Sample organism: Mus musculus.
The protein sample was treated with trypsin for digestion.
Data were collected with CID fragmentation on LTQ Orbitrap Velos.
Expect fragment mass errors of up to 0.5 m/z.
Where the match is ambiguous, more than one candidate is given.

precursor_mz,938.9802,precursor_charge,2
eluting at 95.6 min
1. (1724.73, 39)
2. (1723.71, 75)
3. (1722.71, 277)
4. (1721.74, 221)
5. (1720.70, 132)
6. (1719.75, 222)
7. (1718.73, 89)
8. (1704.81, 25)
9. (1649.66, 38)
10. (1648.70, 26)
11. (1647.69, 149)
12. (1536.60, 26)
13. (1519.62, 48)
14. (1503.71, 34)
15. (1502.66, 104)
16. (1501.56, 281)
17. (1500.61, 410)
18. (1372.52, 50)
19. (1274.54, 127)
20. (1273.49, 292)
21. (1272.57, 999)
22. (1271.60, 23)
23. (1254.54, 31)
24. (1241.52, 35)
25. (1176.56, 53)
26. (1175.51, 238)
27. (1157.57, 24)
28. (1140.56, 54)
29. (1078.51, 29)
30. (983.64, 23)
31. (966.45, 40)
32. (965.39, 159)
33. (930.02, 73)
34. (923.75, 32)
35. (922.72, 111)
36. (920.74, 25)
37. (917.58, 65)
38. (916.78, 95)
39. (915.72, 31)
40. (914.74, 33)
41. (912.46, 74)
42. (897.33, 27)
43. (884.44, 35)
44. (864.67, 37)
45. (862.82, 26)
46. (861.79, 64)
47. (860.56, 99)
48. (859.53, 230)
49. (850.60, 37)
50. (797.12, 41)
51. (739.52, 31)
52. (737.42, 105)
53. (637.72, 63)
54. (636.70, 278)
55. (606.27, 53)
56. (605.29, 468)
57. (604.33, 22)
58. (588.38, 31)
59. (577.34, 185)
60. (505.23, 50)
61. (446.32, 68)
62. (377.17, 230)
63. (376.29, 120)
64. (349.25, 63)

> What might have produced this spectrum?
1) (tmt)-FC(nem)PPLC(nem)TMEK(tmt) (0.99)

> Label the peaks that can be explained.
* 349.25 = a1+
* 376.29 = y1+
* 377.17 = b1+
* 505.23 = y2+
* 577.34 = a2+
* 588.38 = y7++
* 605.29 = b2+
* 606.27 = b2+ isotope
* 636.70 = y8++
* 737.42 = y4+
* 884.44 = a5+
* 912.46 = b5+
* 930.02 = precursor-H2O++
* 965.39 = y5+
* 966.45 = y5+ isotope
* 1078.51 = y6+
* 1140.56 = b6+
* 1157.57 = y7-H2O+
* 1175.51 = y7+
* 1176.56 = y7+ isotope
* 1241.52 = b7+
* 1254.54 = y8-H2O+
* 1272.57 = y8+
* 1273.49 = y8+ isotope
* 1372.52 = b8+
* 1500.61 = y9+

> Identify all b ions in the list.
b1, b2, b5, b6, b7 and b8.

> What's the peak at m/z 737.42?
m/z 737.42, ion y4+, the last 4 residues (TMEK), charge 1+.